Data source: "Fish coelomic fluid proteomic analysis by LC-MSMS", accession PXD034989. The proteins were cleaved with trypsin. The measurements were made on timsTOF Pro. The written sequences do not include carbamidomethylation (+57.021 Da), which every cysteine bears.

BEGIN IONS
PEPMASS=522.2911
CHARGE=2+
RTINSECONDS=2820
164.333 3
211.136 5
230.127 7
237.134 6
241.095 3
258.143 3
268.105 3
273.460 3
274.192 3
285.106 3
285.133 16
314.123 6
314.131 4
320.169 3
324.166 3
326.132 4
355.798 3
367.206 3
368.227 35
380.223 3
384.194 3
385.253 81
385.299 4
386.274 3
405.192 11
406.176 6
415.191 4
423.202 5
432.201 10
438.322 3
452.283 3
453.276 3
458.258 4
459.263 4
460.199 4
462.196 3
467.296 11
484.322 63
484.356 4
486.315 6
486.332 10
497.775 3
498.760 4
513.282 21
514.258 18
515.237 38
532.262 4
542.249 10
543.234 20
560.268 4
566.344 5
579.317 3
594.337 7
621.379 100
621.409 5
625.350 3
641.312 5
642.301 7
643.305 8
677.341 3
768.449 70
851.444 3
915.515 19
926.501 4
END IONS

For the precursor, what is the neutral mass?
Neutral mass = 2 × (m/z − 1.00728) = 1042.568 Da.

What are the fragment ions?
385.25 = y3 +PLR; 484.32 = y4 +V; 621.38 = y5 +H; 768.45 = y6 +F; 915.52 = y7 +F; 458.26 = y7(2+); 423.20 = b3 +QFF; 368.23 = y3-NH3; 467.30 = y4-NH3; 405.19 = b3-H2O; 406.18 = b3-NH3; 542.25 = b4-H2O; 543.23 = b4-NH3; 641.31 = b5-H2O; 642.30 = b5-NH3; 851.44 = b7-H2O; 513.28 = p-H2O(2+); 237.13 = int. HV; 285.13 = int. FH; 432.20 = int. FFH

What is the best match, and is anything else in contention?
QFFHVPLR
Conf.: almost certain, 99%